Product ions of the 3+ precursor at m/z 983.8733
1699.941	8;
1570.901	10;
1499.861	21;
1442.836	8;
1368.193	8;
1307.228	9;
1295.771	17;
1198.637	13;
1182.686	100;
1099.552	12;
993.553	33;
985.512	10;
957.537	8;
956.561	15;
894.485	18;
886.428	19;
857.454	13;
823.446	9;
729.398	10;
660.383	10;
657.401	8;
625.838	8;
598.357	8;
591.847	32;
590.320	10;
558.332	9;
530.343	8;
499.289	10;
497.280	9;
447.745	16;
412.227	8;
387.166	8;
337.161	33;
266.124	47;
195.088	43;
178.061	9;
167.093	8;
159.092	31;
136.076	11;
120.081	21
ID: GHAAPILYAVWAEAGFLPEAELLNLRK, probability 99%
PTMs: none | Theoretical neutral mass: 2948.5912 Da | Mass error: +2.3 ppm | Share of listed intensity explained: 80% | Backbone bonds with an ion: 15 of 26 | Protein: Transketolase (Tkt, P40142) | Residues: 76-102 | Precursor neutral mass: 2948.598 Da | Order not shown by the fragments: G1-H2, P5-L7, P18-L23, N24-K27
Peak annotations:
mz,ion
1182.686,y10
266.124,b3
195.088,b2
993.553,b10
337.161,b4
591.847,y10 2+
159.092,imm. W
120.081,imm. F
1499.861,y13
894.485,b9
1295.771,y11
447.745,b9 2+
136.076,imm. Y
660.383,b7
1570.901,y14
590.320,b11 2+
1307.228,y23 2+
823.446,b8
497.280,b10 2+
558.332,int PILYA
625.838,b12 2+
412.227,b8 2+
657.401,int PILYAV
167.093,a2
1699.941,y15
530.343,y4
387.166,int WAE
1442.836,y12

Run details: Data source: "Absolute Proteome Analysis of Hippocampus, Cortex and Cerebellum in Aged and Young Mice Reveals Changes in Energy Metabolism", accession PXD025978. Source species: Mus musculus. Conditions of this sample: strain: C57BL/10J; extract: SDS lysate, MED FASP LysC and trypsin digest. The digest was prepared with trypsin. MS/MS on Q Exactive HF, fragmentation by HCD.